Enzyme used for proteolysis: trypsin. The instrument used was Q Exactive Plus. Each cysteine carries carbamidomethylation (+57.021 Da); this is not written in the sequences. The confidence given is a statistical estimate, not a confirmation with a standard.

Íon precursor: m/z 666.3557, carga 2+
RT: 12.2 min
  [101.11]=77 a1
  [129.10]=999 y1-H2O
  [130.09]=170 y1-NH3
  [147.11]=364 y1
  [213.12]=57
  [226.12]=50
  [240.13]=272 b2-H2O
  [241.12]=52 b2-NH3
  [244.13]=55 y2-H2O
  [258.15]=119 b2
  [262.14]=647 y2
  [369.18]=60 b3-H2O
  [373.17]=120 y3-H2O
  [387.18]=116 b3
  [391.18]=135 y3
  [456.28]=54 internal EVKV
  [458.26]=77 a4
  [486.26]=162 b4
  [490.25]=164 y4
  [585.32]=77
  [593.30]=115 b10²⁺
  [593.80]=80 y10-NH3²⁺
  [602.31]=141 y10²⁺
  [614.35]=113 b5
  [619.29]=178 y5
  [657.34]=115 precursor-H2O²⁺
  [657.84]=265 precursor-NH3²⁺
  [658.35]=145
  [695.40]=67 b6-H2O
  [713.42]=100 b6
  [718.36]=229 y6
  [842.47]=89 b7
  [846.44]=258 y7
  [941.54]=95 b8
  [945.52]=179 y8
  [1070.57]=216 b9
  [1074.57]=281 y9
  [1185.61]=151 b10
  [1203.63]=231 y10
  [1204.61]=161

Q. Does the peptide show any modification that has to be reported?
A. The answer is no.

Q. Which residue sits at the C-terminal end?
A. Lysine [K].

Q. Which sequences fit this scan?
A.
#1 KEEVKVEVEDK (very high, 99%)

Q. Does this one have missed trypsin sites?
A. Cleavage did not occur after K1 and K5; the total is 2.

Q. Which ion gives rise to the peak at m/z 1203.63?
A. The peak at m/z 1203.63 comes from y10, that is, the last 10 residues (EEVKVEVEDK), charge 1+.

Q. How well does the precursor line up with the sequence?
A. m/z calculated: 666.3563. Resulting error: -0.9 ppm.

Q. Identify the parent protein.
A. 18.1 kDa class I heat shock protein (HSP18.1, P19037), residues 74 to 84; number of other genes with the same peptide: 1.